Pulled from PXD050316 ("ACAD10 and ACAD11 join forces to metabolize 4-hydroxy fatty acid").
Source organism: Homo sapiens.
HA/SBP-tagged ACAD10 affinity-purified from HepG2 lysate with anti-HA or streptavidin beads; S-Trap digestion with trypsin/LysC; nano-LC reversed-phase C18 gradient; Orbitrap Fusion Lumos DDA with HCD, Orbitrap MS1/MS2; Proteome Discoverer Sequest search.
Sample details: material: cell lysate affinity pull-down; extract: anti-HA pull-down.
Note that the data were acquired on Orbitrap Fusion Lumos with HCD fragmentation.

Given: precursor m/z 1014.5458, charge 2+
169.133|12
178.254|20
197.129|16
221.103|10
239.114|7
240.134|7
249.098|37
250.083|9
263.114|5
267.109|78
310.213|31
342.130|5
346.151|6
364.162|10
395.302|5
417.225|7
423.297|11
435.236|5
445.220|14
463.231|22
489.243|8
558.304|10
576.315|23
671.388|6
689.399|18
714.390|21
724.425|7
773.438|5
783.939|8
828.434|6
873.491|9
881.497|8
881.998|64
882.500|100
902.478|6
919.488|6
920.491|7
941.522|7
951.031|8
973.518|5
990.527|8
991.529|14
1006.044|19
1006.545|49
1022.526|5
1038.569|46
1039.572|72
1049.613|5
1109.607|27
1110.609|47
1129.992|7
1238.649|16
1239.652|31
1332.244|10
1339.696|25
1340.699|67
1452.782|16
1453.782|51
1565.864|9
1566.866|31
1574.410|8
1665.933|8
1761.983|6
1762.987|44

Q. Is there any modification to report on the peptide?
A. No reportable modification.

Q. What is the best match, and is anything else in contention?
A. EHPVLLTEAPLNPKANRE - 0.99

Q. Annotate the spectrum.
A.
267.109	b2
1038.569	y9
249.098	b2-H2O
310.213	internal PVL
1109.607	y10
1339.696	y12
576.315	b5
463.231	b4
714.390	y6
1006.044	precursor-NH3++
689.399	b6
1238.649	y11
1452.782	y13
445.220	b4-H2O
423.297	internal PVLL
558.304	b5-H2O
364.162	b3
1565.864	y14
990.527	b9
489.243	y4
881.497	y16++
941.522	y8
239.114	a2
828.434	y7
671.388	b6-H2O
346.151	b3-H2O
1761.983	y16
919.488	b8
435.236	a4

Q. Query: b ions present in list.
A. b2, b3, b4, b5, b6, b8 and b9.

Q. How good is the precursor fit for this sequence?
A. The theoretical value, m/z 1014.5473, yields a relative error of -1.4 ppm.